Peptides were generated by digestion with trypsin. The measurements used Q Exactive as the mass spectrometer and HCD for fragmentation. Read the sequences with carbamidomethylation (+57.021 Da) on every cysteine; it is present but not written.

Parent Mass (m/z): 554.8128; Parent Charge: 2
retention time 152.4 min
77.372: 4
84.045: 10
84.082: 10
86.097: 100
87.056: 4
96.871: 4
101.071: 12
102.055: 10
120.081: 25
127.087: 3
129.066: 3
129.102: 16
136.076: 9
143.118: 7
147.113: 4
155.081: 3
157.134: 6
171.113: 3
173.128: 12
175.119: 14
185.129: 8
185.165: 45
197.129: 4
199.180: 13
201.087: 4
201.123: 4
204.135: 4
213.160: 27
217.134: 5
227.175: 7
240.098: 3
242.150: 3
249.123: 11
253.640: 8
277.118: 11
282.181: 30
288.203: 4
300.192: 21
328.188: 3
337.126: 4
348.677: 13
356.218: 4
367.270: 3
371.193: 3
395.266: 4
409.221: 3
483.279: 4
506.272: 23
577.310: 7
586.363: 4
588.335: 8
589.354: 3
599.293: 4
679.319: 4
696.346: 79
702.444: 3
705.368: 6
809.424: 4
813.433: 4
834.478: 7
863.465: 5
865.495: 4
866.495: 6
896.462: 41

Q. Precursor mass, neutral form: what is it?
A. The value is 1107.611 Da, the product of (m/z − 1.00728) and 2.

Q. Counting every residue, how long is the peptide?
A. Number of residues: 10.

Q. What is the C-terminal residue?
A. Arginine, symbol R.

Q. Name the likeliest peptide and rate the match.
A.
#1 LVSIPGGFYR, probability 0.99

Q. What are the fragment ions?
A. immonium L/I at 86.097, y6 at 696.346, a2 at 185.165, y8 at 896.462, b3-H2O at 282.181, b2 at 213.160, immonium F at 120.081, b3 at 300.192, y1 at 175.119, y6 2+ at 348.677, internal SI-CO at 173.128, immonium Y at 136.076, b4-H2O at 395.266, y7 at 809.424, y6-NH3 at 679.319, y5 at 599.293, internal SI at 201.123, internal PG-CO at 127.087, internal PG at 155.081

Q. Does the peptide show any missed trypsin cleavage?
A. Zero.

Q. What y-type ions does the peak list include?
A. y1, y5, y6, y7 and y8.

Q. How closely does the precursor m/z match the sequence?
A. The expected m/z is 554.8111, making the error +3.0 ppm.

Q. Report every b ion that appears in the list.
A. b2 and b3.